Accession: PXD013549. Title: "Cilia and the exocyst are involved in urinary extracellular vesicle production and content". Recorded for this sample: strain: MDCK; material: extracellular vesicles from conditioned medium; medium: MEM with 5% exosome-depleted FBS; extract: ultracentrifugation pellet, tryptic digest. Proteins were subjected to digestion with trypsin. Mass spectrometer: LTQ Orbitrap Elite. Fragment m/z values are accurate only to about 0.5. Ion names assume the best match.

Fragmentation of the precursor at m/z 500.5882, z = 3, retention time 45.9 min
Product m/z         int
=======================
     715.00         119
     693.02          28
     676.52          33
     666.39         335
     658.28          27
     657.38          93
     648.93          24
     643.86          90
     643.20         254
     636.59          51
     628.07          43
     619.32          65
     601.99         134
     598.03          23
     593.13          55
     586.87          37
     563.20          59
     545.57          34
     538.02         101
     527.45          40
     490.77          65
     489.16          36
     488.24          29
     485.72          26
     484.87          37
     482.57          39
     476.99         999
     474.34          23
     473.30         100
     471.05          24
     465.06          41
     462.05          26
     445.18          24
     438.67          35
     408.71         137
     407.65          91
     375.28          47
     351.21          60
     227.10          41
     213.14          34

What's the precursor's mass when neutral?
With 1.00728 as the proton mass, (m/z − 1.00728) × 3 = 1498.743 Da.

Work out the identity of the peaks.
375.28 y3; 351.21 y6(2+); 408.71 y7(2+); 473.30 y8(2+); 538.02 y9(2+); 601.99 y10(2+); 666.39 y11(2+); 715.00 y12(2+); 476.99 y12(3+); 657.38 y11-H2O(2+)

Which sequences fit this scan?
1) APEQEEDRAVSLR (99%)